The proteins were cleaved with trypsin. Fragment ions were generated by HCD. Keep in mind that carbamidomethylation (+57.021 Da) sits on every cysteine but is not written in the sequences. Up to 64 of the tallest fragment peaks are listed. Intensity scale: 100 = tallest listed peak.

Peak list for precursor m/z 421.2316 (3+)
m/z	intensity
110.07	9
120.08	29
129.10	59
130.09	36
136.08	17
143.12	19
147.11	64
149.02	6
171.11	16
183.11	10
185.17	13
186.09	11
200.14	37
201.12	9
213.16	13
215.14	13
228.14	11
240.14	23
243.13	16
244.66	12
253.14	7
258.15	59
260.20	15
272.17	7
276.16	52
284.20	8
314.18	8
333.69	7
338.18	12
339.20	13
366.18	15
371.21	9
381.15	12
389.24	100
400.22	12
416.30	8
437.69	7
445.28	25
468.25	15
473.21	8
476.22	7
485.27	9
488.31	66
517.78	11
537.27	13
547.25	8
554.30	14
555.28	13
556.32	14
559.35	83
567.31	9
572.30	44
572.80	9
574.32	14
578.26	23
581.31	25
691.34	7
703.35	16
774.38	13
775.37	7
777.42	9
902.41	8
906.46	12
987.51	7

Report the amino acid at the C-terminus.
It is lysine (K).

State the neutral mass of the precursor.
The neutral mass is 1260.673 Da, from (m/z − 1.00728) × 3.

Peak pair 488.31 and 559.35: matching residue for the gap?
Gap of 71.04 observed, consistent with residue mass 71.04 for alanine (A).

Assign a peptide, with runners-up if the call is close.
NLKESMAVLEK
Reliability: 0.99

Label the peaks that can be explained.
389.24 is y3+; 559.35 is y5+; 488.31 is y4+; 147.11 is y1+; 129.10 is y1-H2O+; 258.15 is y2-H2O+; 276.16 is y2+; 572.30 is b5+; 200.14 is a2+; 130.09 is y1-NH3+; 143.12 is AV-CO internal; 243.13 is LE internal; 703.35 is b6+; 171.11 is AV internal; 468.25 is b4-NH3+; 574.32 is y10++; 554.30 is b5-H2O+; 215.14 is LE-CO internal; 555.28 is b5-NH3+; 774.38 is b7+; 213.16 is VL internal; 339.20 is b3-NH3+; 185.17 is VL-CO internal; 906.46 is y8+; 244.66 is y4++; 517.78 is y9++; 228.14 is b2+; 485.27 is b4+; 777.42 is y7+; 284.20 is AVL internal; 476.22 is KESM internal

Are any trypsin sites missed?
Yes, 1: after K3.

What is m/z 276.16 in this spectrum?
The annotation at m/z 276.16 is y2+, which stands for the last 2 residues (EK), charge 1+.